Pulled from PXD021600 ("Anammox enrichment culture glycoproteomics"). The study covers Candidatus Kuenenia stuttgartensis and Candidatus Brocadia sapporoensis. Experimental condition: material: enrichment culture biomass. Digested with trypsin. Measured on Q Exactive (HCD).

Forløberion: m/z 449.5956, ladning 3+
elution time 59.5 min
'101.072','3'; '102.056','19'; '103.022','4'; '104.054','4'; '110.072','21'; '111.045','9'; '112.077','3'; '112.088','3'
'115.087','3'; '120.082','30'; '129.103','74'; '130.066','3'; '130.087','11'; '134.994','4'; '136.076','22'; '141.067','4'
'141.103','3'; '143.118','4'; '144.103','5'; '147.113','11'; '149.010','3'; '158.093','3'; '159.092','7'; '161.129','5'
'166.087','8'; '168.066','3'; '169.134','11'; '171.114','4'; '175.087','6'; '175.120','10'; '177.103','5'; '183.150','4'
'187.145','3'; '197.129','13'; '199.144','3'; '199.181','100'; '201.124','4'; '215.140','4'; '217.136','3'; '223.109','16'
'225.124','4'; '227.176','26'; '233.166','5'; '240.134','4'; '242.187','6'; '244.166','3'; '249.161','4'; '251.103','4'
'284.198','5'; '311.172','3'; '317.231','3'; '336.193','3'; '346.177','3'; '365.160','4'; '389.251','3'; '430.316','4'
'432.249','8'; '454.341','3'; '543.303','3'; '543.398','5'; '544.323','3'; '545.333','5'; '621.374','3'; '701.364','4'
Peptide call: KFLNGELIKVDA - highly likely, 90%
Source protein: Nitrite oxidoreductase subunit A (narG, Q1PZD8); Species: Kuenenia stuttgartiensis; Measured neutral mass: 1345.765 Da; Stretches of unproven order: K1-L3, N4-L7, K9-A12
Explained peaks:
ion	m/z
Imm-F	120.082
Imm-E	102.056
y4	432.249
y5	545.333
b3	389.251